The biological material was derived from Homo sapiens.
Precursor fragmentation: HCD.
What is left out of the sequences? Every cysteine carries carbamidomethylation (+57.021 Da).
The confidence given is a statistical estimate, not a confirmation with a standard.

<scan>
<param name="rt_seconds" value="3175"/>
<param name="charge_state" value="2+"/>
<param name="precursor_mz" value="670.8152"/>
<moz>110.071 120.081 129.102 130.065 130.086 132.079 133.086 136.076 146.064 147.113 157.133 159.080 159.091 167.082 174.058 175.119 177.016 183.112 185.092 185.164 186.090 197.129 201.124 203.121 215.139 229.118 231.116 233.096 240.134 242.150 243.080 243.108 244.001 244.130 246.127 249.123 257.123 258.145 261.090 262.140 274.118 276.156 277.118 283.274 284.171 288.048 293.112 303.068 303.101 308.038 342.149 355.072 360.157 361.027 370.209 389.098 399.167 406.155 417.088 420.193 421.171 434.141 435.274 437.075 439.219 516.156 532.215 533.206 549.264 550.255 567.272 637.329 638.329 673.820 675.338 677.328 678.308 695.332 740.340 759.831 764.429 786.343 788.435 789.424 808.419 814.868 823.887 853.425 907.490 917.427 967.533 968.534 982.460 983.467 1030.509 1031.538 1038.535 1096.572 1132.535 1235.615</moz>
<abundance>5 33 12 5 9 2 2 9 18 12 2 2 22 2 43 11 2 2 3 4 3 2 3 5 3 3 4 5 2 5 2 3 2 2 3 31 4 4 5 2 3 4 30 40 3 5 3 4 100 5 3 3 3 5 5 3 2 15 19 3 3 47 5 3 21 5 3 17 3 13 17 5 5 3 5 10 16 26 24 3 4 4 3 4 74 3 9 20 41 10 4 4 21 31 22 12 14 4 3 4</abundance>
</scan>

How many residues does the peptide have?
It contains 10 residues.

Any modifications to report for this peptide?
Yes, the following: acetylation on the N-terminus.

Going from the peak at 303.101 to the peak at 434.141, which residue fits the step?
The step is 131.040; methionine (M) has residue mass 131.040 and matches it.

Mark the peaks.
[(129.102, "y1-H2O"), (130.086, "y1-NH3"), (136.076, "imm(Y)"), (146.064, "a1"), (147.113, "y1"), (174.058, "b1"), (203.121, "internal-MV-CO"), (231.116, "internal-MV"), (233.096, "internal-EM-CO"), (242.150, "internal-IQ"), (243.080, "internal-EM-H2O"), (257.123, "internal-QQ"), (258.145, "y2-H2O"), (261.090, "internal-EM"), (276.156, "y2"), (293.112, "internal-YE"), (303.101, "b2"), (342.149, "internal-EMV-H2O"), (360.157, "internal-EMV"), (370.209, "internal-IQQ"), (421.171, "internal-QYE"), (434.141, "b3"), (439.219, "y3"), (533.206, "b4"), (549.264, "y4-H2O"), (550.255, "y4-NH3"), (567.272, "y4"), (677.328, "y5-H2O"), (678.308, "y5-NH3"), (695.332, "y5"), (808.419, "y6"), (907.490, "y7"), (1038.535, "y8")]

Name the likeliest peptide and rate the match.
[+42.0106]-MEMVIQQYEK, probability 99%

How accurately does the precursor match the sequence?
Referenced to the computed m/z of 670.8149, the error is +0.5 ppm.